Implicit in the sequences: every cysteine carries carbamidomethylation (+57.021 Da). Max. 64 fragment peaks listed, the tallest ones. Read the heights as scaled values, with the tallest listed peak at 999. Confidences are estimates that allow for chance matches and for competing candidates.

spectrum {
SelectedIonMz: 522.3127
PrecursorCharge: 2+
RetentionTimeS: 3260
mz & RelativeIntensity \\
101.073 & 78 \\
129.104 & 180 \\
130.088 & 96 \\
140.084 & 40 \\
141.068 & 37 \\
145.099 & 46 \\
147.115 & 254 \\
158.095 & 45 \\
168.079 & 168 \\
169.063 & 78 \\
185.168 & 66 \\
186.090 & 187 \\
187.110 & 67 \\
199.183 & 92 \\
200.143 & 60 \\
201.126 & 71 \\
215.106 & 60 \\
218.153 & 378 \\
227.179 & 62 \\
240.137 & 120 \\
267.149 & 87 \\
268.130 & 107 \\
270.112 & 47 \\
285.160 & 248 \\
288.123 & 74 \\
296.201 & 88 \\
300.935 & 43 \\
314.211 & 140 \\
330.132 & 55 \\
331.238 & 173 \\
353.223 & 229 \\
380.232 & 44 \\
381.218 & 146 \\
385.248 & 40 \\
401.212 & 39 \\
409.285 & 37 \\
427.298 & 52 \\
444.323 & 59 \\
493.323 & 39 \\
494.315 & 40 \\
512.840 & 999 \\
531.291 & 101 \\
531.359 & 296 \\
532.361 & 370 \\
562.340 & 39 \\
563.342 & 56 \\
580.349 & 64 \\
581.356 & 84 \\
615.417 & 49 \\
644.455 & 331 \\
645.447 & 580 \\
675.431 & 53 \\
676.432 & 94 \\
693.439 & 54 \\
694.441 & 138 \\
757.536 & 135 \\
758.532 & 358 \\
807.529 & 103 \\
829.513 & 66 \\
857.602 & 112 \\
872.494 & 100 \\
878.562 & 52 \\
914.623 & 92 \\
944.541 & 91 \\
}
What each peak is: 147.115 -> y1 +K | 615.417 -> y5 | 829.513 -> y7 +DV | 944.541 -> y8 +D | 215.106 -> b2 +VD | 330.132 -> b3 +D | 129.104 -> y1-H2O | 130.088 -> y1-NH3 | 187.110 -> a2
Proposed sequence: VDDVLEIIK 90%
Molecular formula: C47H82N10O16 | Calculated monoisotopic mass: 1042.5910 Da | Matched intensity: 11% | Cleavages seen: 5 of 8 | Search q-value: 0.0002 | Protein: Signal transduction receptor, cyclic di-AMP binding (darA, A0A1D2KF89) | Protein positions: 53-61 | Residues whose order the peaks leave open: L5-I8
Another precursor seems to contribute: QGVILSIIAK, 2+, precursor 521.34. Ions: 186.090 -> b2 | 218.153 -> y2 | 285.160 -> b3 | 331.238 -> y3 | 444.323 -> y4 | 531.359 -> y5

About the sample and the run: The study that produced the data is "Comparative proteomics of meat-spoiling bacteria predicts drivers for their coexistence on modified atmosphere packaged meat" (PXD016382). The digesting enzyme was trypsin. Mass spectrometer Q Exactive HF-X, fragmentation HCD.